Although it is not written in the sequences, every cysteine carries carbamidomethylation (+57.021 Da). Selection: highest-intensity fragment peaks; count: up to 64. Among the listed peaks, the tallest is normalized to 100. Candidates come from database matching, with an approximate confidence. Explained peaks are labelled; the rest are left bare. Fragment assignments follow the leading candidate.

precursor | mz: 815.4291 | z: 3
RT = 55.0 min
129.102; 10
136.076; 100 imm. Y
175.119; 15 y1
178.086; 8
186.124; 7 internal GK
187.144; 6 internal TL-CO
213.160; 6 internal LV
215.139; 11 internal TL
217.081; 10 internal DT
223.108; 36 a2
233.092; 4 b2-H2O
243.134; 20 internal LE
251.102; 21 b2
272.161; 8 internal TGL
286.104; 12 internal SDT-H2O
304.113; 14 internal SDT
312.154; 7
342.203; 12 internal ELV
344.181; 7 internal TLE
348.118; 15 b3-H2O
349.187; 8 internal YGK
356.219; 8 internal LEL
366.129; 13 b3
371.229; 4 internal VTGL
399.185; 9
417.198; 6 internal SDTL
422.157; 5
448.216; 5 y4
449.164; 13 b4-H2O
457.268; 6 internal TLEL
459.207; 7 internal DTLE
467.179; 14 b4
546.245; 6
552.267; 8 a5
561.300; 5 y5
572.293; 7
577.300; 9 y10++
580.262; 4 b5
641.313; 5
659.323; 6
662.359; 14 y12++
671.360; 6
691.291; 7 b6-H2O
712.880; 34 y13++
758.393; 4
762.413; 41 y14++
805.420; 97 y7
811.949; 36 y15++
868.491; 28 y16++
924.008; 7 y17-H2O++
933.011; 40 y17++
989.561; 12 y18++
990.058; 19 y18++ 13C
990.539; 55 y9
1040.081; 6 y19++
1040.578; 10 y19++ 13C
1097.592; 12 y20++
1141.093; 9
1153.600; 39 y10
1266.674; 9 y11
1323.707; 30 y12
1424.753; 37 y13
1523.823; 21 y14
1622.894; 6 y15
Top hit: YSDTLELVVTGLYGKPFLSADR
Match probability: 99%
Modifications: none
Precursor error: +0.8 ppm
Intensity explained: 92%
Cleavages seen: 16 of 21
Precursor neutral mass: 2443.265 Da
Residues whose order the peaks leave open: Y1-S2, G14-K15, P16-F17, S19-D21

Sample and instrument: Experimental condition: run type: standard. Fragmented using HCD. No biological sample was used; the peptides were synthesised.